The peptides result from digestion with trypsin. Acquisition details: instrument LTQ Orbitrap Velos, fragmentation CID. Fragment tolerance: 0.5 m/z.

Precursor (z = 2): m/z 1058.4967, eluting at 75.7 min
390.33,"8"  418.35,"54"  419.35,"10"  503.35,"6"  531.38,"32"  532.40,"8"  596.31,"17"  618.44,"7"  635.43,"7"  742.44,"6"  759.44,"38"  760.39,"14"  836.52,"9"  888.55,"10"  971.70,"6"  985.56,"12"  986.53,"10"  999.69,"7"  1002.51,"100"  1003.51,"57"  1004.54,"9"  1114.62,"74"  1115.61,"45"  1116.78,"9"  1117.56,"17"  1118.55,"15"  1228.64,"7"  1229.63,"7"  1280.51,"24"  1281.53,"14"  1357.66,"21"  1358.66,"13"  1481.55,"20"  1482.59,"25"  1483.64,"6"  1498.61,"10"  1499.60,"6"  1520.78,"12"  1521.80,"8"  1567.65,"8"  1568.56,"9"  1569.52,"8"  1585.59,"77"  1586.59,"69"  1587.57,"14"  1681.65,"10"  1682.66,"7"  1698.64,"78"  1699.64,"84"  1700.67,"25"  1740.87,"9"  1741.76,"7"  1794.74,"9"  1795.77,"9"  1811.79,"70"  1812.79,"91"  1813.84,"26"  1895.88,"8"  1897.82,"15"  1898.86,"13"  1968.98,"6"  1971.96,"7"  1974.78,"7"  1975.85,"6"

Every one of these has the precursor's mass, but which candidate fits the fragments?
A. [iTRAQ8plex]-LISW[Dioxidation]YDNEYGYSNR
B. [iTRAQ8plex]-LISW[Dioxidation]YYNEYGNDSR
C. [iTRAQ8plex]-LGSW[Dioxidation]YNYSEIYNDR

A = [iTRAQ8plex]-LISW[Dioxidation]YDNEYGYSNR. Matched b and y ions by option: 19 for A, 11 for B and 2 for C.

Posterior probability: 0.90
Explained peaks: 390.33 (a(1)), 418.35 (b(1)), 419.35 (b(1) isotope), 503.35 (a(2)), 531.38 (b(2)), 532.40 (b(2) isotope), 596.31 (y(5)), 618.44 (b(3)), 742.44 (y(6)-17), 759.44 (y(6)), 760.39 (y(6) isotope), 836.52 (b(4)), 888.55 (y(7)), 971.70 (a(5)), 999.69 (b(5)), 1002.51 (y(8)), 1003.51 (y(8) isotope), 1114.62 (b(6)), 1115.61 (b(6) isotope), 1117.56 (y(9)), 1118.55 (y(9) isotope), 1228.64 (b(7)), 1280.51 (y(10)), 1281.53 (y(10) isotope), 1357.66 (b(8)), 1358.66 (b(8) isotope), 1481.55 (y(11)-17), 1498.61 (y(11)), 1499.60 (y(11) isotope), 1520.78 (b(9)), 1521.80 (b(9) isotope), 1567.65 (y(12)-18), 1568.56 (y(12)-17), 1569.52 (y(12)-17 isotope), 1585.59 (y(12)), 1586.59 (y(12) isotope), 1681.65 (y(13)-17), 1682.66 (y(13)-17 isotope), 1698.64 (y(13)), 1699.64 (y(13) isotope), 1740.87 (b(11)), 1741.76 (b(11) isotope)